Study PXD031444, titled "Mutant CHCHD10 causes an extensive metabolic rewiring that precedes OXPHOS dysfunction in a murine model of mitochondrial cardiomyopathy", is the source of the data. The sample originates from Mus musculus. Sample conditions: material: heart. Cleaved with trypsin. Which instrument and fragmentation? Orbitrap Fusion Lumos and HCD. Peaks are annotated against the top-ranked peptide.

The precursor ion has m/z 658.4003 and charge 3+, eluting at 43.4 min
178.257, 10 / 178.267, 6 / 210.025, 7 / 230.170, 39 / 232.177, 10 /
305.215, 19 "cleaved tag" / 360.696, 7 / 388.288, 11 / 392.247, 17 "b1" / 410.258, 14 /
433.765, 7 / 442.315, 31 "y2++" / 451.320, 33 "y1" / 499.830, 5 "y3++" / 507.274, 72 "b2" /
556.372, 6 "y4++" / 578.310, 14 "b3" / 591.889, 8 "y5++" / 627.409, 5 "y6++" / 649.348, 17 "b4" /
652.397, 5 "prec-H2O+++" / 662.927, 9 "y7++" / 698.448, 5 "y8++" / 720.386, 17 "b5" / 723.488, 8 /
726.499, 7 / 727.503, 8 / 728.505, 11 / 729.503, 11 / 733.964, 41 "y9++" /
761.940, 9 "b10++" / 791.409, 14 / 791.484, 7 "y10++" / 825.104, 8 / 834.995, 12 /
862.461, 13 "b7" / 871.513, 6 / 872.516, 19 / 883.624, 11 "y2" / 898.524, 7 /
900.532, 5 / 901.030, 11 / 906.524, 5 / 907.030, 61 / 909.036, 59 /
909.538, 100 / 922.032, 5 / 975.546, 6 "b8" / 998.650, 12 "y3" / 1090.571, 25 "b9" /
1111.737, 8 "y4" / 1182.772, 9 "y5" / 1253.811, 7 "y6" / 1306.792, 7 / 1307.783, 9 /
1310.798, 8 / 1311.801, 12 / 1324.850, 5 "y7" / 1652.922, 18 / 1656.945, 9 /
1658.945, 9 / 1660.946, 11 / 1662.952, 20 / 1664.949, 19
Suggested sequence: (tmtpro)-SN(deam)AAAAALDK(tmtpro)K(tmtpro)
Posterior probability: 0.99
Modified residues: a TMTpro tag on the N-terminus, deamidation on N2, a TMTpro tag on K10 and a TMTpro tag on K11
Molecular formula: C68[13C]21H152N16[15N]6O26
Calculated monoisotopic mass: 1972.1775 Da
Precursor mass error: +0.8 ppm
Intensity explained: 41%
Precursor neutral mass: 1972.179 Da